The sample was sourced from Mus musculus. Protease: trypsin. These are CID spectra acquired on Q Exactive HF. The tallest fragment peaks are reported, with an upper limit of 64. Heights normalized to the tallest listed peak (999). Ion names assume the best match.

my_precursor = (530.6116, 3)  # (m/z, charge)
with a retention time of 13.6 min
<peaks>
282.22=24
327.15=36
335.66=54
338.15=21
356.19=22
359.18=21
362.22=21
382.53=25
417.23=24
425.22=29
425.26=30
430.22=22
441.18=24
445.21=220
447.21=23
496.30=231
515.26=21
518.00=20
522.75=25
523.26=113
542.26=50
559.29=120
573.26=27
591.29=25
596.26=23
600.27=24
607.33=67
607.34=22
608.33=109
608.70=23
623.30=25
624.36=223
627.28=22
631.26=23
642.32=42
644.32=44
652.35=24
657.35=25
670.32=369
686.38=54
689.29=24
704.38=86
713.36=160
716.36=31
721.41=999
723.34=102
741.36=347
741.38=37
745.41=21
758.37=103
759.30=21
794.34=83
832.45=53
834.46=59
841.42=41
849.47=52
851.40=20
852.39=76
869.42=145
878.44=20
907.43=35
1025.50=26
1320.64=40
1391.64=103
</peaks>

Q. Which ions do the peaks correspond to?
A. 425.26 = y3 +IHR; 496.30 = y4 +A; 624.36 = y5 +Q; 721.41 = y6 +P; 849.47 = y7 +Q; 445.21 = b4; 542.26 = b5 +P; 670.32 = b6 +Q; 741.36 = b7 +A; 869.42 = b8 +Q; 607.33 = y5-NH3; 704.38 = y6-NH3; 832.45 = y7-NH3; 723.34 = b7-H2O; 851.40 = b8-H2O; 852.39 = b8-NH3; 642.32 = a6; 713.36 = a7; 841.42 = a8; 425.22 = int PQAQ

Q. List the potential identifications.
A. PPYSPQAQPQAIHR (99%)

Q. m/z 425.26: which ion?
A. The annotation at m/z 425.26 is y3, which stands for the last 3 residues (IHR), charge 1+.

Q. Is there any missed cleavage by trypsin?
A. Zero missed sites.

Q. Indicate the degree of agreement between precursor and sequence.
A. Error in ppm: +1.2 (calculated m/z 530.6110).

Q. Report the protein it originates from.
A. Tight junction protein 1 (Tjp1, P39447), residues 896 to 909.